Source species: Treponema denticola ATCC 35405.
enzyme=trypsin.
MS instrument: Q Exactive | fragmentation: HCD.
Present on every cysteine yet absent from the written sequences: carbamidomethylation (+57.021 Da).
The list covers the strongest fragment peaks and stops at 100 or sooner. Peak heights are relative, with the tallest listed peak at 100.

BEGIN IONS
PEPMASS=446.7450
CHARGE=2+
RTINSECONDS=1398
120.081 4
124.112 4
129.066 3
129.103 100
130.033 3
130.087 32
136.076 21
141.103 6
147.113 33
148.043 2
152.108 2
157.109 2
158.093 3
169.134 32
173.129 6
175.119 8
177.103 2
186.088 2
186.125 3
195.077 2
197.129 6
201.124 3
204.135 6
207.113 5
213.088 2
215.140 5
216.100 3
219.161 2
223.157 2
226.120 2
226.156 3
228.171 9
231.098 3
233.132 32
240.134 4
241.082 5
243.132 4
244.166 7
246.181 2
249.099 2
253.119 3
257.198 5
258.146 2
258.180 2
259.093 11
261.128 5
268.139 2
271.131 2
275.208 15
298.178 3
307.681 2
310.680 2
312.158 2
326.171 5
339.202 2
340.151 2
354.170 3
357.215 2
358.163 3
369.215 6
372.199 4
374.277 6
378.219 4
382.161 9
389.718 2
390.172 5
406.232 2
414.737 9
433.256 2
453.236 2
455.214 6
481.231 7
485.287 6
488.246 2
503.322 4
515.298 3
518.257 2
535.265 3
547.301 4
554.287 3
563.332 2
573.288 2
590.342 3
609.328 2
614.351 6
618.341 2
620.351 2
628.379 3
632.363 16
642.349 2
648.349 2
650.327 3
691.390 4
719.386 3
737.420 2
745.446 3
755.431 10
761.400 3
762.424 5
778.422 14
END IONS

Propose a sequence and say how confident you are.
M[Oxidation]IEEVKK
Assignment confidence: 99%

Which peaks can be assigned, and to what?
147.113: y_1
275.208: y_2
374.277: y_3
503.322: y_4
632.363: y_5
745.446: y_6
261.128: b_2
390.172: b_3
129.103: y_1-H2O
130.087: y_1-NH3
257.198: y_2-H2O
258.180: y_2-NH3
614.351: y_5-H2O
307.681: y_5-H2O 2+
197.129: b_2-CH4SO
326.171: b_3-CH4SO
455.214: b_4-CH4SO
554.287: b_5-CH4SO
233.132: a_2
339.202: int. EVK-H2O
340.151: int. EEV-H2O
357.215: int. EVK
358.163: int. EEV

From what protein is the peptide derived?
Ribosome-recycling factor (frr, P61310), residues 1 to 7.

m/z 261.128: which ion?
For m/z 261.128, the assignment is b_2: the first 2 residues (MI), charge 1+.

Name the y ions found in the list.
y1, y2, y3, y4, y5 and y6.

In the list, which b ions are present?
b2 and b3.